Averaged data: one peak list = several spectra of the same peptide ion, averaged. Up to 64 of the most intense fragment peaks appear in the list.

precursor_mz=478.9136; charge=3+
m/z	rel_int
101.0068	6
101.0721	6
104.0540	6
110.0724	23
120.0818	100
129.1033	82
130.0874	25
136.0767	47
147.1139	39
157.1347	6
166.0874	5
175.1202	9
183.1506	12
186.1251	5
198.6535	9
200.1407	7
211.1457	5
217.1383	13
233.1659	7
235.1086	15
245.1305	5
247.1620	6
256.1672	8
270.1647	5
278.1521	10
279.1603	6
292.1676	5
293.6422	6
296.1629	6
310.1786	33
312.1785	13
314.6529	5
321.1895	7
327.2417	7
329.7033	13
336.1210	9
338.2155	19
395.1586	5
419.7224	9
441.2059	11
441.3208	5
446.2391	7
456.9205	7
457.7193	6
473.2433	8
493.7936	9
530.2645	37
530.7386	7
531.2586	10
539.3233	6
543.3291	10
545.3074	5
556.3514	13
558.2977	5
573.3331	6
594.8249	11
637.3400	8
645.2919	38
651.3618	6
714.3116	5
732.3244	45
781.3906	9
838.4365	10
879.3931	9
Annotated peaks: 147.1139: y1 +K | 310.1786: y2 +Y | 473.2433: y3 +Y | 530.2645: y4 +G | 645.2919: y5 +D | 732.3244: y6 +S | 879.3931: y7 +F | 129.1033: b2(2+) +KK | 441.3208: b4 +AI | 556.3514: b5 +D | 130.0874: y1-17 | 292.1676: y2-18 | 714.3116: y6-18 | 539.3233: b5-17 | 270.1647: b5-17(2+) | 200.1407: int. KA | 235.1086: int. FS | 336.1210: int. DGY | 120.0818: imm. F | 136.0767: imm. Y | 531.2586: y4 M+1
Potential peptides:
* KKAIDFSDGYYK [high]
PTMs: none
Chemical formula: C67H99N15O20
Calculated mass: 1433.7191 Da
Share of listed intensity explained: 61%
Order not fixed by the main ion series: A3-I4

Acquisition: Sample origin: Escherichia coli. Fragment ions were generated by HCD.